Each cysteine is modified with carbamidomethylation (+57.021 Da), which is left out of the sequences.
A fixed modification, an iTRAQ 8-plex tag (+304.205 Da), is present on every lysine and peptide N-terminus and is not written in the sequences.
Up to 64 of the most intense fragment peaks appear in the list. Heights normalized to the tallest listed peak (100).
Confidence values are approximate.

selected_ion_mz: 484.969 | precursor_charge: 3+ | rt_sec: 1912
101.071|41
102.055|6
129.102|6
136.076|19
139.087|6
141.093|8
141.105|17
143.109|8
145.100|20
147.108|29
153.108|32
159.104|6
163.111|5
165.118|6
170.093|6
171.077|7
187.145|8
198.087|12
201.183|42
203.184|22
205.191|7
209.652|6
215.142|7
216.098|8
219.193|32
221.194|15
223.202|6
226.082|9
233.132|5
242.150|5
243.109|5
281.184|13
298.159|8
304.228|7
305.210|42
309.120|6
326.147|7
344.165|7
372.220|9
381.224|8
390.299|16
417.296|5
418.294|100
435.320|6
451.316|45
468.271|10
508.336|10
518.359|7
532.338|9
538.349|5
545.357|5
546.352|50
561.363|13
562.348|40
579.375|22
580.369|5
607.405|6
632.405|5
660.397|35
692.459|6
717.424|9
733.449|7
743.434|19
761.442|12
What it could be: {"IQNTLQK": "almost certain, 99%"}
Mods: only the fixed ones
Elemental formula: C50[13C]14H113N17[15N]2O18
Backbone bonds with an ion: 6 of 6
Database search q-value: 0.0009
Neutral mass: 1451.885 Da
Peak assignments: y1 = 451.316 | y2 = 579.375 | y3 = 692.459 | b1 = 418.294 | b2 = 546.352 | b3 = 660.397 | b4 = 761.442 | y2-H2O = 561.363 | y2-NH3 = 562.348 | b4-H2O = 743.434 | a1 = 390.299 | a2 = 518.359 | a3 = 632.405 | a4 = 733.449 | imm Q = 101.071 | cleaved tag = 305.210

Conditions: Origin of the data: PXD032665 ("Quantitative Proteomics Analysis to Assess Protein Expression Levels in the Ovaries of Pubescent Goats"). The specimen is from Capra hircus. Conditions of this sample: strain: Anhui white goat; material: ovary; itraq mix: prepubertal and pubertal ovaries. Proteolytic enzyme: trypsin. Mass spectrometer: Q Exactive HF.